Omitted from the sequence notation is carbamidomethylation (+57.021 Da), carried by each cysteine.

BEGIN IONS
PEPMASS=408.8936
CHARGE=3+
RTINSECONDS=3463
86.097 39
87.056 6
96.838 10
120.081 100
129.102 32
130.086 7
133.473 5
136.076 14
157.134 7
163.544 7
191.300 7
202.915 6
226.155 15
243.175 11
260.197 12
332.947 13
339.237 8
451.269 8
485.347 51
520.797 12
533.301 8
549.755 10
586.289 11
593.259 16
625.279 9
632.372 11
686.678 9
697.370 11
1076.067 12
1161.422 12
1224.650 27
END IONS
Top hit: KYDDAFPKLK (prob. 90%)
Elemental formula: C58H89N13O16
Monoisotopic mass: 1223.6550 Da
Precursor mass error: +3.2 ppm
Bond coverage: 3 of 9
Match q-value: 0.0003
Neutral mass: 1223.659 Da
Fragment assignments: immonium L/I (86.10); immonium F (120.08); y1-18 (129.10); y1-17 (130.09); immonium Y (136.08); PK internal (226.16); y4^2 (243.18); y2 (260.20); PKL internal (339.24); y4 (485.35); b5 (593.26)

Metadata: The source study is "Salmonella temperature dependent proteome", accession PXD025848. This sample is of Salmonella enterica subsp. enterica serovar Typhimurium str. 14028S origin. The peptides come from proteins digested with trypsin. The instrument used was Q Exactive.